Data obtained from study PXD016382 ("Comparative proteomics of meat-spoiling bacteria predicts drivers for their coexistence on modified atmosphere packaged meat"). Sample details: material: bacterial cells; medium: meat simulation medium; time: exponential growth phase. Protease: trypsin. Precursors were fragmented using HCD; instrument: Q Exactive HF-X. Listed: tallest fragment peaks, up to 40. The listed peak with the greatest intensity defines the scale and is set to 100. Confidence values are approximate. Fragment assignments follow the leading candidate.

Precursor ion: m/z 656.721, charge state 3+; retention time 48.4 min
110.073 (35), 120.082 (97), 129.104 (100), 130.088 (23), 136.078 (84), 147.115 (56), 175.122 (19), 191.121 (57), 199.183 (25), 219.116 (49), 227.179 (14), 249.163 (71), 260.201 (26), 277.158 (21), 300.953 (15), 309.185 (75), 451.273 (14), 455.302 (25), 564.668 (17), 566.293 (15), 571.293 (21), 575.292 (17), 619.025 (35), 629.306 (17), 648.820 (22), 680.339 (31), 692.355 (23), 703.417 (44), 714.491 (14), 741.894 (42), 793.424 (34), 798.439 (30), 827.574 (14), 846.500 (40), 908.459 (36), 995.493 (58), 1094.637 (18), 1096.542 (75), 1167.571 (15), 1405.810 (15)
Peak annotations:
* 129.10 = y1-H2O+
* 136.08 = immonium Y
* 249.16 = a2+
* 147.12 = y1+
* 703.42 = y13++
* 741.89 = b14++
* 846.50 = y16++
* 619.03 = y17+++
* 110.07 = immonium H
* 798.44 = b15++
* 260.20 = y2+
* 130.09 = y1-NH3+
* 692.36 = b13++
* 571.29 = b11++
* 277.16 = b2+
* 564.67 = y16+++
* 827.57 = y7+
* 714.49 = y6+
Possible identities: {"LYGTKPETGGHLEVLLLK": "90%"}
Monoisotopic mass: 1967.1092 Da
Intensity explained: 48%
Cleavages seen: 10 of 17
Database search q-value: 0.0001
Order not shown by the fragments: G3-K5, P6-H11